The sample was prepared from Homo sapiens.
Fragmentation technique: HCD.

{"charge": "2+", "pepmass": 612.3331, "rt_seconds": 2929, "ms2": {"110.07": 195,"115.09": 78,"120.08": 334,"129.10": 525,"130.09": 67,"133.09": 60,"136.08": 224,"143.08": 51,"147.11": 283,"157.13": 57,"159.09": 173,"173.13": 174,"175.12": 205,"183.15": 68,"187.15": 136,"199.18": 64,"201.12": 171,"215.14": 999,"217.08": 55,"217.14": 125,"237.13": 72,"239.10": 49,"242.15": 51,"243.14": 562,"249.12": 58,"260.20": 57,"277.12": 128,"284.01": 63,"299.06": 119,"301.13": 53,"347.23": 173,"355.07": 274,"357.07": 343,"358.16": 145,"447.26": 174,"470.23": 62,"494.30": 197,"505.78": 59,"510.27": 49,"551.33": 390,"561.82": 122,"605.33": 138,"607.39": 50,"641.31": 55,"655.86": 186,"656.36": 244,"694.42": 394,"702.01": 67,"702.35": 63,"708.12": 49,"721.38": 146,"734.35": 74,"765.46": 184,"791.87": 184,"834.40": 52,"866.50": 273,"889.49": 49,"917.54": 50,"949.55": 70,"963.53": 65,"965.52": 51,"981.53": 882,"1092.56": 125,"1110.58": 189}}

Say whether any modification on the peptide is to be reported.
Nope.

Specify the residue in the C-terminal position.
It is lysine (K).

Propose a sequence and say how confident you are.
LEDTASIFSLK [very strong]

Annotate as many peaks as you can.
F immonium at 120.08 | y1-H2O at 129.10 | y1-NH3 at 130.09 | y1 at 147.11 | int SI-CO at 173.13 | int SI at 201.12 | a2 at 215.14 | int DT at 217.08 | b2 at 243.14 | y2 at 260.20 | y3 at 347.23 | b3 at 358.16 | y4 at 494.30 | y5 at 607.39 | y6 at 694.42 | y7 at 765.46 | y8 at 866.50 | y9-H2O at 963.53 | y9 at 981.53 | y10-H2O at 1092.56 | y10 at 1110.58